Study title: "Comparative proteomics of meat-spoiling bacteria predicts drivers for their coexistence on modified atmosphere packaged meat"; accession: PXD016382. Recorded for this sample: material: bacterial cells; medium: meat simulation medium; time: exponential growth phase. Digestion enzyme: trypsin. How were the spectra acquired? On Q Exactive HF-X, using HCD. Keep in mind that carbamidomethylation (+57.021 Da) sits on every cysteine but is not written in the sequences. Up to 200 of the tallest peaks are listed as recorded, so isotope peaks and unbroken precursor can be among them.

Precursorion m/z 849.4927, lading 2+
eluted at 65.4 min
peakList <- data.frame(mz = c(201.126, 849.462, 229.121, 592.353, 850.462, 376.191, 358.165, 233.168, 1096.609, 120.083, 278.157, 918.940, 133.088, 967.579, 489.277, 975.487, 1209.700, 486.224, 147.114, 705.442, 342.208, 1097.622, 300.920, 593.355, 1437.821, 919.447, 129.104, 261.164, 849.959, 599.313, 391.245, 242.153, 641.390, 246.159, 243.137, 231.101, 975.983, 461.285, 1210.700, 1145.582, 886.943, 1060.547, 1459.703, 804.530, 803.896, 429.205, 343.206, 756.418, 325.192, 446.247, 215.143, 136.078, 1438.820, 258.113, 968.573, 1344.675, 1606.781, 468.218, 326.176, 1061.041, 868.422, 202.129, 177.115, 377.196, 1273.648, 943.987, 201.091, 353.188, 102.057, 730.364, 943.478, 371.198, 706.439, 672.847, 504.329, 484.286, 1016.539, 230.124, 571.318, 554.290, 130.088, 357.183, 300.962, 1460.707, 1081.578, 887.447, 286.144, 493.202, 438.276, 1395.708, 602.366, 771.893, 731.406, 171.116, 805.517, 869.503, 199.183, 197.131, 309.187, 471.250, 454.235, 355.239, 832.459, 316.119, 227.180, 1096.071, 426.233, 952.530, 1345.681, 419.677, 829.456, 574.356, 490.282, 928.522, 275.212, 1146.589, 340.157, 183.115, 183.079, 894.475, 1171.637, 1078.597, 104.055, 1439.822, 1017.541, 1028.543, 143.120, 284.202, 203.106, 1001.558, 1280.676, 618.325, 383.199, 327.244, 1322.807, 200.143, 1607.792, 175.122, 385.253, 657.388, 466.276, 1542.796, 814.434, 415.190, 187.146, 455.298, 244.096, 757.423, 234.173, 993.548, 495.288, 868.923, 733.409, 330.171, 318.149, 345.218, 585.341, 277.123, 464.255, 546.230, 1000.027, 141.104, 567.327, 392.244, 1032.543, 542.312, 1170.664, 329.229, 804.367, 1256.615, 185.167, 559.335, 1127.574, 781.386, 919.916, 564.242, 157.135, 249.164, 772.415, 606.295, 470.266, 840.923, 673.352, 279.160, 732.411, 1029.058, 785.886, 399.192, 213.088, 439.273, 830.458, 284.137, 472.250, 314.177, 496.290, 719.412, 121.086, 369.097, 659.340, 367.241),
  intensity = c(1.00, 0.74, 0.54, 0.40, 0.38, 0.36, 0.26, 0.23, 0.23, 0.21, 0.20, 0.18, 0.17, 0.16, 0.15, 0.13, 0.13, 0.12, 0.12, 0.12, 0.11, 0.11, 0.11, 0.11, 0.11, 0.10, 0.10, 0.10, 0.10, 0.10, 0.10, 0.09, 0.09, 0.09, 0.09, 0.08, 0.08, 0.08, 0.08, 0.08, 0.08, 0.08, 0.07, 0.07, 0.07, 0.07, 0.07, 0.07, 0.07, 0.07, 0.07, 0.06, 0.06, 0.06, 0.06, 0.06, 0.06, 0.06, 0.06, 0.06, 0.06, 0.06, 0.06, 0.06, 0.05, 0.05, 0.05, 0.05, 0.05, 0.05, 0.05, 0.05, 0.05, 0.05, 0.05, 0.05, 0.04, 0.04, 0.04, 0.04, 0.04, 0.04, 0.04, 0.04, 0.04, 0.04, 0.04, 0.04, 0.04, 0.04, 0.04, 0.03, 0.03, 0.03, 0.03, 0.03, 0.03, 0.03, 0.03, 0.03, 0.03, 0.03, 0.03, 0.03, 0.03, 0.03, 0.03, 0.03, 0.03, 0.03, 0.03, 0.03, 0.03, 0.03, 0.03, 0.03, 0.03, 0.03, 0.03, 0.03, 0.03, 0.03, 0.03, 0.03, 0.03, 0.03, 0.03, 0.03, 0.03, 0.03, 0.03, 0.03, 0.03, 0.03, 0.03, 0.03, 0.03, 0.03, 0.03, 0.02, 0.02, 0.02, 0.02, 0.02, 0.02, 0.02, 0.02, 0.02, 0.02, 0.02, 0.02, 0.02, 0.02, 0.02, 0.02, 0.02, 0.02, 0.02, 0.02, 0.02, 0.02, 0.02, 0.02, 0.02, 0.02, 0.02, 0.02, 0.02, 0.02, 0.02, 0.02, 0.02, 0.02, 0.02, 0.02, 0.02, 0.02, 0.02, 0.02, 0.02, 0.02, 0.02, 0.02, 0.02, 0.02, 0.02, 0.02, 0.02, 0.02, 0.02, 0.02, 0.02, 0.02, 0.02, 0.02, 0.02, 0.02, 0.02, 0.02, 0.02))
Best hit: FIDLLEYVLPGYKK [0.99]
Monoisotopic mass: 1696.9440 Da
Mass error: +15.8 ppm
Matched intensity: 29%
Bond coverage: 11 of 13
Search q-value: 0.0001
From protein: RNase adapter RapZ (rapZ, A0AAW9JZ18)
Protein positions: 228-241
Residues the ladder does not order: F1-I2, P10-G11
Fragment matches:
147.114,y1
275.212,y2
438.276,y3
592.353,y5
705.442,y6
967.579,y8
484.286,y8^2+
1096.609,y9
1209.700,y10
1322.807,y11
1437.821,y12
719.412,y12^2+
261.164,b2
376.191,b3
489.277,b4
602.366,b5
731.406,b6
894.475,b7
993.548,b8
129.104,y1-H2O
130.088,y1-NH3
1078.597,y9-H2O
233.168,a2
461.285,a4
318.149,internal PGY
342.208,internal IDL
367.241,internal VLPG
446.247,internal PGYK
471.250,internal DLLE
102.057,imm. E
120.083,imm. F
136.078,imm. Y
121.086,imm. F M+1
234.173,a2 M+1
377.196,b3 M+1
472.250,internal DLLE M+1
490.282,b4 M+1
593.355,y5 M+1
732.411,b6 M+1
1097.622,y9 M+1
1210.700,y10 M+1
1438.820,y12 M+1
1439.822,y12 M+2